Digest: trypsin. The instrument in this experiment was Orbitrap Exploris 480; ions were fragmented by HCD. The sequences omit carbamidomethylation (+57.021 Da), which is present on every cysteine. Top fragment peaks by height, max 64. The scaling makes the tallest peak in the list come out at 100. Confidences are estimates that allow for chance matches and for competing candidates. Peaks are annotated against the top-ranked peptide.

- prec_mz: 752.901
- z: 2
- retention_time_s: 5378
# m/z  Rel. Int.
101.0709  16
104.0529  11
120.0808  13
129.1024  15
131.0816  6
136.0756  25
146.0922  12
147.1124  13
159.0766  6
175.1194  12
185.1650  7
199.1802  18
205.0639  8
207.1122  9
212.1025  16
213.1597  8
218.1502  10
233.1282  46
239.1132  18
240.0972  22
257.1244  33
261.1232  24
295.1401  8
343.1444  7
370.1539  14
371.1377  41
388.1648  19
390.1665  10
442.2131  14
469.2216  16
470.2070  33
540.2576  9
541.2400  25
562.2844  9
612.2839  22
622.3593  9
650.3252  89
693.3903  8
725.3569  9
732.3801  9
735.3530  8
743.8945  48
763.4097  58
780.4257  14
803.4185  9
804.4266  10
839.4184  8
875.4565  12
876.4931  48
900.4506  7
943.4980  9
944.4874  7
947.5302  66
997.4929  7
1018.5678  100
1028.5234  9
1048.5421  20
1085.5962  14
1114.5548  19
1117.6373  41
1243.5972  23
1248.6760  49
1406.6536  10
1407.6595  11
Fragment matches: 175.1194 -> y1 +R | 650.3252 -> y6 | 763.4097 -> y7 +L | 876.4931 -> y8 +I | 947.5302 -> y9 +A | 1018.5678 -> y10 +A | 1117.6373 -> y11 +V | 1248.6760 -> y12 +M | 257.1244 -> b2 +QQ | 388.1648 -> b3 +M | 239.1132 -> b2-H2O | 240.0972 -> b2-NH3 | 370.1539 -> b3-H2O | 371.1377 -> b3-NH3 | 469.2216 -> b4-H2O | 470.2070 -> b4-NH3 | 540.2576 -> b5-H2O | 541.2400 -> b5-NH3 | 612.2839 -> b6-NH3 | 101.0709 -> a1 | 743.8945 -> prec-H2O++ | 104.0529 -> imm(M) | 136.0756 -> imm(Y)
First choice: QQMVAAILPAGSYR [high]
Chemical formula: C66H109N19O19S; Intensity explained: 62%; Backbone bonds with an ion: 8 of 13; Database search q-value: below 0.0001; Neutral mass: 1503.787 Da; Stretches of unproven order: P9-Y13